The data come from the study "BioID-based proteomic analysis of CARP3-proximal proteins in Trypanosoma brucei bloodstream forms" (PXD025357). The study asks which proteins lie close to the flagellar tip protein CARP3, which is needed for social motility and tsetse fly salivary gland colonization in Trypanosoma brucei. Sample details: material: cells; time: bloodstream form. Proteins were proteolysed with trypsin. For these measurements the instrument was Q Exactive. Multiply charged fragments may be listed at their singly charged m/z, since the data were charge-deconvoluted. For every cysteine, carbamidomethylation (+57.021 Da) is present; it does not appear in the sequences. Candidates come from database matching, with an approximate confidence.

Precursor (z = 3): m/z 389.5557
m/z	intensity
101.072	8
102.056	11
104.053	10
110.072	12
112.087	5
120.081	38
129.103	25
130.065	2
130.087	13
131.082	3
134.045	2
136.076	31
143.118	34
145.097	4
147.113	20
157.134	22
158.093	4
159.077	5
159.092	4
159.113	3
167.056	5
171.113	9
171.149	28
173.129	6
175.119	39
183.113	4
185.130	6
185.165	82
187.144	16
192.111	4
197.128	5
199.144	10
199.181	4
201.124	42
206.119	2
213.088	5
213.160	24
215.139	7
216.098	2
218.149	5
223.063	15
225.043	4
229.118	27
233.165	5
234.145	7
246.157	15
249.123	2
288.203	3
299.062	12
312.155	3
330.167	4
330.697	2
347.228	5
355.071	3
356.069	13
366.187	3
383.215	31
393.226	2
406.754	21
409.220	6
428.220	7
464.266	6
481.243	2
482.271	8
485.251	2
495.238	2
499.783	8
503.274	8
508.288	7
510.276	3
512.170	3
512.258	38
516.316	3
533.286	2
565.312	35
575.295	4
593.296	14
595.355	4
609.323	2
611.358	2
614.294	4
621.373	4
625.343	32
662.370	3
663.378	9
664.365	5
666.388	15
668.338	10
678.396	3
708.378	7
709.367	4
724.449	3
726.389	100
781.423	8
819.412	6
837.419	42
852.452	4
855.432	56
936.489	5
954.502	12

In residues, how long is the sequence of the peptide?
The peptide has 10 residues.

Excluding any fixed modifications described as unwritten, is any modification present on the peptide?
The answer is no.

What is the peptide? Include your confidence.
IVVETLEHAR (99%)

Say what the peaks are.
y6 (726.389); a2 (185.165); y7 (855.432); y7-H2O (837.419); int(VE-CO) (201.124); y1 (175.119); y4 (512.258); y5 (625.343); y3 (383.215); int(VV-CO) (171.149); int(VE) (229.118); b2 (213.160); int(TL-CO) (187.144); y2 (246.157); y8 (954.502); imm H (110.072); imm E (102.056); int(VV) (199.144); y6-H2O (708.378); y7 2+ (428.220); int(TL) (215.139); y8-H2O (936.489); imm R-NH3 (112.087); int(TL-H2O) (197.128); int(VET) (330.167); y1-NH3 (158.093); y3 2+ (192.111); y6-NH3 (709.367); int(VET-H2O) (312.155); y3-NH3 (366.187); int(TLEH) (481.243)

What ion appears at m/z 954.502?
m/z 954.502 is identified as y8, representing the last 8 residues (VETLEHAR), charge 1+.

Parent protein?
Major vault protein, putative (Tb10.70.5840, Q38C44), residues 542 to 551.

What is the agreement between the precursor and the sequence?
Expected m/z 389.5558; deviation -0.2 ppm.

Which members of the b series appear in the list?
b2.